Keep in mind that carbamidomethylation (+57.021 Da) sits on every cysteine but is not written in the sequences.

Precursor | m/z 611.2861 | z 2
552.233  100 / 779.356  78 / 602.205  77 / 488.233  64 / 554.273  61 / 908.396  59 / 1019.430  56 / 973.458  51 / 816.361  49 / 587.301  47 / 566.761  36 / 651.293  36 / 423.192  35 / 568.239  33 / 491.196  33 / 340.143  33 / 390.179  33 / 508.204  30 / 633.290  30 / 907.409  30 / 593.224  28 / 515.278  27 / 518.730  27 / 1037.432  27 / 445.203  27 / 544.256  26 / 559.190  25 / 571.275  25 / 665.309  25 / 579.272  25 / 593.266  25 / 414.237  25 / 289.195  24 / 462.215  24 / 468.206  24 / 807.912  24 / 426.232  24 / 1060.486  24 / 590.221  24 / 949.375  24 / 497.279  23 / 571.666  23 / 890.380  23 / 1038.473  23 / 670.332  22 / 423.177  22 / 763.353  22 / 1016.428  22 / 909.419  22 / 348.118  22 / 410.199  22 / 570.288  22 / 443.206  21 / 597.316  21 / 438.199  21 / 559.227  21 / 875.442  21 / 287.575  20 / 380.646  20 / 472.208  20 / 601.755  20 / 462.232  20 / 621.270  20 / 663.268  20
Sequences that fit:
1. ALEQ(+0.98)QVEEM(+15.99)K (0.98)
Modified residues: deamidation on Q4 and oxidation on M9; Calculated monoisotopic mass: 1220.5595 Da; Matched intensity: 35%; Cleavages seen: 6 of 9; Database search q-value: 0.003; Protein: Myosin-9 (MYH9, P35579); Observed mass: 1220.558 Da; Stretches of unproven order: A1-L2, E8-K10
Assignments: 390.18 y6^2, 423.19 y3, 443.21 b4, 488.23 y4-64, 552.23 y4, 566.76 y9-18^2, 571.28 b5, 587.30 y5-64, 633.29 y5-18, 651.29 y5, 670.33 b6, 779.36 y6, 890.38 y7-18, 908.40 y7, 1019.43 y8-18, 1037.43 y8

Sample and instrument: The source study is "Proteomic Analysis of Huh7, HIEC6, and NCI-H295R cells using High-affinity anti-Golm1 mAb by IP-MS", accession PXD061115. Organism: Homo sapiens. The sample: strain: NCI-H295R; treatment: control IgG pull-down; extract: immunoprecipitation. Protease: trypsin. The measurements were made on Bruker Daltonics timsTOF series.